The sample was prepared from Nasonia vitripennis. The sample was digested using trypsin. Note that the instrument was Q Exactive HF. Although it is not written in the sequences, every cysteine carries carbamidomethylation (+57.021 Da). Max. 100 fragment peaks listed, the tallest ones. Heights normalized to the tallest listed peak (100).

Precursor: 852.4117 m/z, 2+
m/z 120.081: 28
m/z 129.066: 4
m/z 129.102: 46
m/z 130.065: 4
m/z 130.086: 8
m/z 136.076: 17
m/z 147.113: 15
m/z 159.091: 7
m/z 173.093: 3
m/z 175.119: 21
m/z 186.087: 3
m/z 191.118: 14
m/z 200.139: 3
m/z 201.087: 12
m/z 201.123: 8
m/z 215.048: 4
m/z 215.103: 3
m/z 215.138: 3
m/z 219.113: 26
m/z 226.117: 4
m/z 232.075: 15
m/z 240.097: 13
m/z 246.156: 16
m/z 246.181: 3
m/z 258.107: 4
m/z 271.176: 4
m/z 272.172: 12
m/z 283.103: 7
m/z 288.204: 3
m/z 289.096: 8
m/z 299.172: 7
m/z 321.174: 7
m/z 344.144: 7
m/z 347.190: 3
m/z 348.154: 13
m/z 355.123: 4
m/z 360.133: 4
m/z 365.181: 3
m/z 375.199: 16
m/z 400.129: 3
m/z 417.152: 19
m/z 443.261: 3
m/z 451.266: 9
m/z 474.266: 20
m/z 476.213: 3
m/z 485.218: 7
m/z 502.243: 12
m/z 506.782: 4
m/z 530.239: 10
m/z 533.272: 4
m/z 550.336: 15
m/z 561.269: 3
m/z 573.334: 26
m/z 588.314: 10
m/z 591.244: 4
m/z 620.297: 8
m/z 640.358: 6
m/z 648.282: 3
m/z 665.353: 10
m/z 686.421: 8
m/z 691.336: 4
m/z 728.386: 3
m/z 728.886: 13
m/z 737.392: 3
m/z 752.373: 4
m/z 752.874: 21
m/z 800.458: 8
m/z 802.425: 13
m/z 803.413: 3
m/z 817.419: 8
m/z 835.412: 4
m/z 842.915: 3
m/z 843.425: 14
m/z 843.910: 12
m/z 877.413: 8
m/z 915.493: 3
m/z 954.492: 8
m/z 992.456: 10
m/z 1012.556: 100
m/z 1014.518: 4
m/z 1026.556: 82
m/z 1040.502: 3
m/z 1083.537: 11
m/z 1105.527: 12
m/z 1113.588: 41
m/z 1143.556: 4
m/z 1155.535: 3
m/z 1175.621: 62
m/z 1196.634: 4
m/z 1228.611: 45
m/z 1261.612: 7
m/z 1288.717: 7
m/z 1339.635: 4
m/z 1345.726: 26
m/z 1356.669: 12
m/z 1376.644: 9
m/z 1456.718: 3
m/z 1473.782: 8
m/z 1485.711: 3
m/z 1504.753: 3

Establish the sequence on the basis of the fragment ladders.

The neutral mass of the precursor (m/z 852.4117, 2+) is 1702.809 Da.

From the C-terminus, the y series, with water plus one proton (19.018) as its origin:
y1 175.119: +156.101 = R
y2 246.156: +71.037 = A
y3 375.199: +129.043 = E
y4 474.266: +99.067 = V
y5 573.334: +99.068 = V
y6 686.421: +113.087 = L/I
y7 800.458: +114.037 = N
y9 1026.556: +226.098 = a gap (could be E + P, in either order)
y10 1113.588: +87.032 = S
y11 1228.611: +115.023 = D
y12 1356.669: +128.058 = Q
y13 1485.711: +129.042 = E
From: last y ion; to: whole peptide (MH+); difference: 218.11 = a gap (could be A + F, in either order)

b series, N-terminal end first, starting from the mass of a proton (1.007):
b2 219.113: +218.106 = a gap (could be A + F, in either order)
b3 348.154: +129.041 = E
b4 476.213: +128.059 = Q
b5 591.244: +115.031 = D

That gives <218.106>EQDS<226.098>NLVVEAR; these steps do not settle the rest. Leu and Ile weigh the same, so both are written L.

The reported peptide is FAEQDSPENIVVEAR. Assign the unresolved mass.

218.106 = FA (calculated 218.106)
226.098 = PE (calculated 226.095)
Total: 1702.816 Da calculated, 1702.809 Da from the precursor.

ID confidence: 99%
Annotation: 1026.56 y9 | 1228.61 y11 | 1113.59 y10 | 120.08 imm. F | 573.33 y5 | 219.11 b2 | 175.12 y1 | 474.27 y4 | 375.20 y3 | 246.16 y2 | 191.12 a2 | 348.15 b3 | 1356.67 y12 | 843.91 precursor-NH3^2+ | 800.46 y7 | 686.42 y6 | 1339.64 y12-NH3 | 591.24 b5 | 476.21 b4 | 1485.71 y13
Likely also present: ACQGIYPLHDVYIR, 2+, precursor 852.93. Ions: 232.08 b2 | 288.20 y2 | 360.13 b3 | 417.15 b4 | 451.27 y3 | 530.24 b5 | 550.34 y4 | 802.43 y6 | 1012.56 y8 | 1040.50 b9 | 1175.62 y9 | 1345.73 y11 | 1473.78 y12